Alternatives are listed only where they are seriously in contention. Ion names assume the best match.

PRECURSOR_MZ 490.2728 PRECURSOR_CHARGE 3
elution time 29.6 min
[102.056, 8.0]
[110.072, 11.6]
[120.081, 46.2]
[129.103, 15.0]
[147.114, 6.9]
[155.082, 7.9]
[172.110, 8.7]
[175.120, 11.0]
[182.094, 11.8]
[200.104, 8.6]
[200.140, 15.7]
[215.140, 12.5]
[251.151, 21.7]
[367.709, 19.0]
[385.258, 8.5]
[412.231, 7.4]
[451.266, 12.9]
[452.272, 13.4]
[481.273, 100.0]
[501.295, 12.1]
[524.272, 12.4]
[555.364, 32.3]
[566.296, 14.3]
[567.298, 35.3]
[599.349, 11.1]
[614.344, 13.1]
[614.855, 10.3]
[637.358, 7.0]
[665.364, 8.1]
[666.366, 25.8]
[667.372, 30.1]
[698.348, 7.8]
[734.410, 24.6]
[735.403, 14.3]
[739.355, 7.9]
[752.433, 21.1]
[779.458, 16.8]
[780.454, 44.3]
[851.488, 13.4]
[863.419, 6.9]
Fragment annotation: 147.114 = y1 +K, 524.272 = y4 +EFT, 637.358 = y5 +I, 734.410 = y6 +P, 367.709 = y6++, 251.151 = b2 +LH, 501.295 = b4 +IH, 735.403 = b6 +FS, 129.103 = y1-H2O, 102.056 = immonium E, 110.072 = immonium H, 120.081 = immonium F
Best candidate: LHIHFSPIEFTK (prob. 0.99)
Formula: C71H105N17O17; Mass error: +6.2 ppm; Explained intensity: 28%; Bond coverage: 6 of 11

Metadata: Species of origin: Desulfofundulus sp. TPOSR. The sample: strain: TPOSR (DSM 110707); genome: GCF_011393055.1; material: cells; treatment: lactate (20 mM) as electron donor; time: mid-exponential phase. Enzyme used for proteolysis: trypsin. Fragmentation was carried out by HCD, with Orbitrap Exploris 480 as the instrument.